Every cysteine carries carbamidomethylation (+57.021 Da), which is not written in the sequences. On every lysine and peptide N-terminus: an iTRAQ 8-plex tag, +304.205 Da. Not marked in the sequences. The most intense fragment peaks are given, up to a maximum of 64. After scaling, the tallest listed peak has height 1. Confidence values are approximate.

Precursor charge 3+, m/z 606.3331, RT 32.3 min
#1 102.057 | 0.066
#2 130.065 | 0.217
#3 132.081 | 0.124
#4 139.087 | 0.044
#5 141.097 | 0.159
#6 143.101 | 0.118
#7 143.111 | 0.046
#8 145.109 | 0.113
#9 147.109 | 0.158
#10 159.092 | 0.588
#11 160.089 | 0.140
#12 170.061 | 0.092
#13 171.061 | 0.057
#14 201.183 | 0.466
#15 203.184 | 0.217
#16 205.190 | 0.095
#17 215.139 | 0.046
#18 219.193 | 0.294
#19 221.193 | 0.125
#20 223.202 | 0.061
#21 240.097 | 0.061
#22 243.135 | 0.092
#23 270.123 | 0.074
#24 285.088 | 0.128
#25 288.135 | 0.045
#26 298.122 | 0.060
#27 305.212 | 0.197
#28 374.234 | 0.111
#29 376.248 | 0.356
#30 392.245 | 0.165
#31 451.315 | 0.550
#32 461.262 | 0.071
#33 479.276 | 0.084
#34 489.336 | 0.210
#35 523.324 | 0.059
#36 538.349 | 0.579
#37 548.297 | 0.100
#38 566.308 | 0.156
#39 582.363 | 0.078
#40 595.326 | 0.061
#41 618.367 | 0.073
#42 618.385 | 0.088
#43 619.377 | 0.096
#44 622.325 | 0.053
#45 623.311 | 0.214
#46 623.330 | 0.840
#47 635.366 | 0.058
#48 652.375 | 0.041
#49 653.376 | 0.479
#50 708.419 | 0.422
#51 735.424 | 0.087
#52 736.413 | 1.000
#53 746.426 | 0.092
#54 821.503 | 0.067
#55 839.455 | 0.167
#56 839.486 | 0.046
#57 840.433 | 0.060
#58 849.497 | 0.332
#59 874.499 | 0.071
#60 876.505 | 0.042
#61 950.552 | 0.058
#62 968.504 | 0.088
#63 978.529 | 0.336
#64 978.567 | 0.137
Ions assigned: immonium W = 159.092 | LE-CO internal = 215.139 | LE internal = 243.135 | tag ion = 305.212 | b_1 = 392.245 | y_1 = 451.315 | b_2-H2O = 461.262 | b_2 = 479.276 | y_2 = 538.349 | b_3-H2O = 548.297 | b_3 = 566.308 | b_4 = 623.330 | y_3-H2O = 635.366 | y_3 = 653.376 | a_5 = 708.419 | b_5 = 736.413 | a_6 = 821.503 | y_4 = 839.455 | b_6 = 849.497 | y_5 = 968.504
First choice: SSSGLLEWDSK (99%)
Formula: C66[13C]14H129N19[15N]2O26 | Theoretical neutral mass: 1815.9828 Da | Precursor mass error: -2.9 ppm | Share of listed intensity explained: 53% | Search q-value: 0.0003 | Protein's organism: Mus musculus

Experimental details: Derived from Mus musculus. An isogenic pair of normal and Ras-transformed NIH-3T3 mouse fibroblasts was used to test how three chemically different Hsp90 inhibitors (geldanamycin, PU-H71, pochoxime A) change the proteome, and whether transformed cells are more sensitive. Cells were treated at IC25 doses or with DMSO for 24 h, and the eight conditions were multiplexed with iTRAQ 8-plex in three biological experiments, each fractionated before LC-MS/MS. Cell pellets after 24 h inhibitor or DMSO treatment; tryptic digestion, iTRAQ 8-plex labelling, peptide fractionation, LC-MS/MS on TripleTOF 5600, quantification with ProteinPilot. Conditions of this sample: material: cultured fibroblast cells; time: 24 h treatment; medium: DMEM with 10% fetal bovine serum; mixed in run: normal NIH-3T3 and Ras-transformed NIH-3T3 cells treated with vehicle (DMSO), geldanamycin, PU-H71 or pochoxime A. Peptides were produced with trypsin as the protease. Data acquired on TripleTOF 5600.